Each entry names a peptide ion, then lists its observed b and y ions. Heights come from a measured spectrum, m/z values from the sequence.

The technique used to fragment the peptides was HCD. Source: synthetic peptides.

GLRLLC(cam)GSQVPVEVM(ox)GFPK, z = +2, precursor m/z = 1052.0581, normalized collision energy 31
147.11	8	y1
244.17	100	y2
327.21	3	b3
391.23	8	y3
448.26	16	y4
542.80	5	b10^2
553.38	5	b5
595.29	11	y5
640.86	5	b12^2
694.36	8	y6
705.38	11	b13^2
754.92	3	b14^2
823.40	3	y7
857.47	5	b8
930.48	3	b17^2
985.52	14	b9
1019.52	19	y9
1084.59	73	b10
1118.59	3	y10
1280.71	11	b12
1390.70	3	y13
1409.76	27	b13
1508.83	14	b14
1859.95	11	b17

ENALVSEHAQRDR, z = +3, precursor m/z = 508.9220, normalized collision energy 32
175.12	12	y1
244.09	7	b2
315.13	5	b3
323.17	1	y5^2
391.70	11	y6^2
456.23	6	y7^2
499.74	75	y8^2
540.26	6	b10^2
549.28	100	y9^2
605.82	41	y10^2
641.34	41	y11^2
698.36	7	y12^2

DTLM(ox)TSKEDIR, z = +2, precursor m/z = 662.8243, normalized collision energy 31
175.12	9	y1
217.08	10	b2
288.20	100	y2
330.17	8	b3
403.23	2	y3
424.73	1	y7^2
477.20	4	b4
498.24	8	y8^2
532.27	6	y4
554.79	10	y9^2
605.31	9	y10^2
660.37	7	y5
747.40	14	y6
848.45	30	y7
922.42	5	b8
995.48	10	y8
1037.45	23	b9